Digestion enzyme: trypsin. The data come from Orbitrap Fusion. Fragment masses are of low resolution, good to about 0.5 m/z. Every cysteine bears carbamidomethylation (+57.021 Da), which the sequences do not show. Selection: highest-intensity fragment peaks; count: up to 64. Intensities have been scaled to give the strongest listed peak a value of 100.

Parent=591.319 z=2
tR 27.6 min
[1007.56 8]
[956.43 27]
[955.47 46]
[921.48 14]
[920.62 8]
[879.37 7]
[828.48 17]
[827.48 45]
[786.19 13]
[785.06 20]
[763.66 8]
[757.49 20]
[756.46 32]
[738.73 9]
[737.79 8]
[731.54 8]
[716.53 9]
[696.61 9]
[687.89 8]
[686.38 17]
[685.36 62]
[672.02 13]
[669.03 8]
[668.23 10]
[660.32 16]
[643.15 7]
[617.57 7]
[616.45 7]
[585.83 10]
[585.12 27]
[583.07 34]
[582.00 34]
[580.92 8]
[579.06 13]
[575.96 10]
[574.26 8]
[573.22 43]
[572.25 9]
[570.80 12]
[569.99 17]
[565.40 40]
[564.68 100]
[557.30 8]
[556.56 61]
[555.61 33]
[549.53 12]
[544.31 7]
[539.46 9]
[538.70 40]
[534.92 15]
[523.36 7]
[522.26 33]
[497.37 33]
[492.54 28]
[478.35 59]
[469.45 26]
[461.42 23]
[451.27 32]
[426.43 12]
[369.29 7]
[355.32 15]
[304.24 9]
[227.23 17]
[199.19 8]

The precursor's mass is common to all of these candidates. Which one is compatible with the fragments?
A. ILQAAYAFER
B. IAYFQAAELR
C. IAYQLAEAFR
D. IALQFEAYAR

Select A (ILQAAYAFER).

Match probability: 99%
Fragment ions: {"a2": 199.19, "b2": 227.23, "y2": 304.24, "b3": 355.32, "b4": 426.43, "y3": 451.27, "y8-H2O++ or a5": 469.45, "y8++": 478.35, "b5": 497.37, "y4": 522.26, "y4 isotope": 523.36, "y9++": 534.92, "b6": 660.32, "y5": 685.36, "y5 isotope": 686.38, "b7": 731.54, "y6": 756.46, "y6 isotope": 757.49, "y7": 827.48, "y7 isotope": 828.48, "y8": 955.47, "y8 isotope": 956.43, "b9": 1007.56}